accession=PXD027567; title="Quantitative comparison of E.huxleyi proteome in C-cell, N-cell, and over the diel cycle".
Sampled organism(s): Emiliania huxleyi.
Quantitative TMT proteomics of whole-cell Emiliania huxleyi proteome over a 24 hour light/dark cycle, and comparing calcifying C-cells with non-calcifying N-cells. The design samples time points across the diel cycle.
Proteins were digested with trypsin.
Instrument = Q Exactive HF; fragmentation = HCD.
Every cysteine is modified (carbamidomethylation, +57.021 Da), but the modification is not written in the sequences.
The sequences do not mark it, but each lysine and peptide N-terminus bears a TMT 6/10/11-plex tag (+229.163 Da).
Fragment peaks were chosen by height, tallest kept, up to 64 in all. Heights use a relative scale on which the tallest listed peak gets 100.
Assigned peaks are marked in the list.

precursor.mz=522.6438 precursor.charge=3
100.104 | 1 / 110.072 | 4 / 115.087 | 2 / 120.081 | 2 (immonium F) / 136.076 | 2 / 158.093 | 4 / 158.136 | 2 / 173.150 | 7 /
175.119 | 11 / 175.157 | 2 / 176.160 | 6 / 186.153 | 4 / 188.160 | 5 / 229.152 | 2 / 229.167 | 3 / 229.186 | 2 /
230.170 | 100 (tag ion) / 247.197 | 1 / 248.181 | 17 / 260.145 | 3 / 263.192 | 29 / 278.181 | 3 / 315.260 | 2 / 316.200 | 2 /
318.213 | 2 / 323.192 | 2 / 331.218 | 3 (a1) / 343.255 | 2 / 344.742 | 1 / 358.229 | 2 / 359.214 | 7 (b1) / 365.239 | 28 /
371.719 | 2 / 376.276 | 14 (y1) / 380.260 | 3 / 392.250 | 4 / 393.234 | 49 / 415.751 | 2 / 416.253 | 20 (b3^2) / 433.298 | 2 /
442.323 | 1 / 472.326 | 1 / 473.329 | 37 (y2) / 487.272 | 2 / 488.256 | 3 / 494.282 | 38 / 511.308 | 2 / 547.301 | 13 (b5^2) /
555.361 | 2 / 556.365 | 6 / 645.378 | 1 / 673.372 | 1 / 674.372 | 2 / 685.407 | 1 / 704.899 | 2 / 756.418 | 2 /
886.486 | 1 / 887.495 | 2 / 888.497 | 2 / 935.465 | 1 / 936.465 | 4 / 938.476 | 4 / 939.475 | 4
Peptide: EKDFDPK
Estimated confidence: 0.90
Modified residues: only the fixed ones; Calculated monoisotopic mass: 1564.9069 Da; Error: +1.7 ppm; Share of listed intensity explained: 40%; Backbone bonds with an ion: 4 of 6; Measured neutral mass: 1564.910 Da